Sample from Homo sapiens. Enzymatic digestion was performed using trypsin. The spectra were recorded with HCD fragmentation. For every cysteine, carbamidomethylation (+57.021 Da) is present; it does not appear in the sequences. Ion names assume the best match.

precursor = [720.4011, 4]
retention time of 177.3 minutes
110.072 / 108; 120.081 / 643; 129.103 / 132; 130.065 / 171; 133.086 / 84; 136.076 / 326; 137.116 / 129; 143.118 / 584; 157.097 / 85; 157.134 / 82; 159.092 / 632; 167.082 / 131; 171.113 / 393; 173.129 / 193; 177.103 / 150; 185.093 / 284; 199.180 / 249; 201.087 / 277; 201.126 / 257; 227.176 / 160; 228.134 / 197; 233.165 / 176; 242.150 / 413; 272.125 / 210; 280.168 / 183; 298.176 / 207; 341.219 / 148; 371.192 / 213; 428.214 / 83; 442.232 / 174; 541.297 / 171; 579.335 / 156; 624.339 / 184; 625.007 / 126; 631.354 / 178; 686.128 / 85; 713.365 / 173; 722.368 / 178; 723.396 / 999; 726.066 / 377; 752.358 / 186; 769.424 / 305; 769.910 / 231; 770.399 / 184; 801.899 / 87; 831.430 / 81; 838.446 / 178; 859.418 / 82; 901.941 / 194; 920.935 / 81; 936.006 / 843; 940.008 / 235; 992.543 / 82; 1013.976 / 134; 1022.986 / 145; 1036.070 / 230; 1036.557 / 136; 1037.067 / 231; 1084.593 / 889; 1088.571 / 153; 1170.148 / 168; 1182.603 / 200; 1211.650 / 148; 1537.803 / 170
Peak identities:
723.396 → y19+++
1084.593 → y19++
936.006 → y16++
143.118 → a2+
242.150 → b3+
171.113 → b2+
136.076 → Y immonium
185.093 → int PS
201.087 → int AE
199.180 → int LL-CO
1036.070 → y18++
371.192 → b4+
272.125 → int AEA
298.176 → int LPS
228.134 → int AVG
624.339 → y16+++
280.168 → int LPS-H2O
631.354 → int PSIPVH
442.232 → b5+
541.297 → b6+
227.176 → int LL
341.219 → int AVGL
129.103 → y1-H2O+
167.082 → int PS-H2O
110.072 → H immonium
157.097 → int VG
992.543 → y17++
Candidate sequences:
1. GIAEAVGLPSIPVHPIGYYDAQKLLEK (90%)
Elemental formula: C134H212N32O38; Monoisotopic mass: 2877.5640 Da; Precursor error: +3.9 ppm; Intensity explained: 53%; Species: Homo sapiens; Observed mass: 2877.575 Da; Order not shown by the fragments: G1-I2, G7-L8, P12-K27